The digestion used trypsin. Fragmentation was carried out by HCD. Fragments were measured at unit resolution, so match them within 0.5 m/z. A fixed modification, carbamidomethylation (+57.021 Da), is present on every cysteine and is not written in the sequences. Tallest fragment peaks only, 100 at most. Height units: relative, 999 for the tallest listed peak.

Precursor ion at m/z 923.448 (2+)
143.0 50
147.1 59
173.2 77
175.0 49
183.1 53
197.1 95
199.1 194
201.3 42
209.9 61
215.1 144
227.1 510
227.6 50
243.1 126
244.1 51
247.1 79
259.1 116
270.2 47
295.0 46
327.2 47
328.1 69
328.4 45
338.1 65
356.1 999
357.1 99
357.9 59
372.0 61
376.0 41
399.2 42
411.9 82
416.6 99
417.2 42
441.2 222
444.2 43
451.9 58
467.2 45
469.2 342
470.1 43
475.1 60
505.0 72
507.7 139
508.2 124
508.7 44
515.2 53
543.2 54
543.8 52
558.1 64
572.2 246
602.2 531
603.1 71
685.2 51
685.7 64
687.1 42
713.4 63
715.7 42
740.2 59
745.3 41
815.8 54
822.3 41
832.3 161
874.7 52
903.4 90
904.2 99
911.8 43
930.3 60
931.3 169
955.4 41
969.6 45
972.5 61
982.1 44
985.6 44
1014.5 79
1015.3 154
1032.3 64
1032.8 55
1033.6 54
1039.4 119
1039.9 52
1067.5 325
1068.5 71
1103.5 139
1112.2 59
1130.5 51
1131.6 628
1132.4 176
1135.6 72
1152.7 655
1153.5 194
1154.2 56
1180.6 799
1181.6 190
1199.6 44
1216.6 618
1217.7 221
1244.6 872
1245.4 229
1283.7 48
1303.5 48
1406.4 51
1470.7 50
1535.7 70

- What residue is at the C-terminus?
  Aspartate (D)

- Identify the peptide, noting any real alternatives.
  1. RGNEDIM[Oxidation]VTVIPEEID | firm

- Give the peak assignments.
  197.1 b2-NH3+
247.1 y2+
328.1 b3+
376.0 y3+
572.2 b5+
602.2 y5+
603.1 y5+ 13C
685.2 b6+
832.3 b7+
903.4 a8+
931.3 b8+
1014.5 y9+
1015.3 b9-NH3+
1032.3 b9+
1103.5 a10+
1131.6 b10+
1132.4 b10+ 13C
1244.6 b11+
1245.4 b11+ 13C
1470.7 b13+

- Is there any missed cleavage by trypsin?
  1 found, after R1.